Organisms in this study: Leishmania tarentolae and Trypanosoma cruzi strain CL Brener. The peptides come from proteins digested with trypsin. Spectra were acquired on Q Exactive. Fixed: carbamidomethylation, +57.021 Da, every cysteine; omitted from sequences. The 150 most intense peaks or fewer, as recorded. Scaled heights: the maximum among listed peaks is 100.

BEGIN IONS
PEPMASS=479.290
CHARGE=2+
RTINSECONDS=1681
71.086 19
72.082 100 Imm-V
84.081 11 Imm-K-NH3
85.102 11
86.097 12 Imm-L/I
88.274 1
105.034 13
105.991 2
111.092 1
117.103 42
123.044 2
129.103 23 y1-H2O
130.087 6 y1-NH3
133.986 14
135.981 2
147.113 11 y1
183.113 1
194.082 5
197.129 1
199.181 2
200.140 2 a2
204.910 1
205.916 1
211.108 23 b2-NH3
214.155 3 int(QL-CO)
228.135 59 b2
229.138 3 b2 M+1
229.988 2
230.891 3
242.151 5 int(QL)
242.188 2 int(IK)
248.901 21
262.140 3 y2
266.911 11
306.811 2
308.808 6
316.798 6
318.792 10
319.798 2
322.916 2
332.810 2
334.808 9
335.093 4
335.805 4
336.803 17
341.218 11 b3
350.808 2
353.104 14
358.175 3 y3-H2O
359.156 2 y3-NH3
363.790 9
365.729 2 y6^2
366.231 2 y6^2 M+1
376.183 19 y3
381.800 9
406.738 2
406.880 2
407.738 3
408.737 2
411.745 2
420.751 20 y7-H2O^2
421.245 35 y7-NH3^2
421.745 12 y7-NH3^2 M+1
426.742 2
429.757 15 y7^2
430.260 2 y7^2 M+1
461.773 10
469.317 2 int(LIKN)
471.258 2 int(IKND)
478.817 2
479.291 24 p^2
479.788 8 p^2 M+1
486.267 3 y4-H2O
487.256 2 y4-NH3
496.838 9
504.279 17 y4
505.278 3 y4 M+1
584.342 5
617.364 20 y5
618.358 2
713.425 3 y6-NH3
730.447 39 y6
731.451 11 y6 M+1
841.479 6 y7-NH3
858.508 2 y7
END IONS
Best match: VQLIKNDK, 99%
Chemical formula: C42H76N12O13
Monoisotopic mass: 956.5655 Da
Explained intensity: 64%
Backbone bonds with an ion: 7 of 7
Source protein: 40S ribosomal protein S23, putative (Tc00.1047053504181.20, Q4DTQ1)
Organism: Trypanosoma cruzi
Neutral mass: 956.565 Da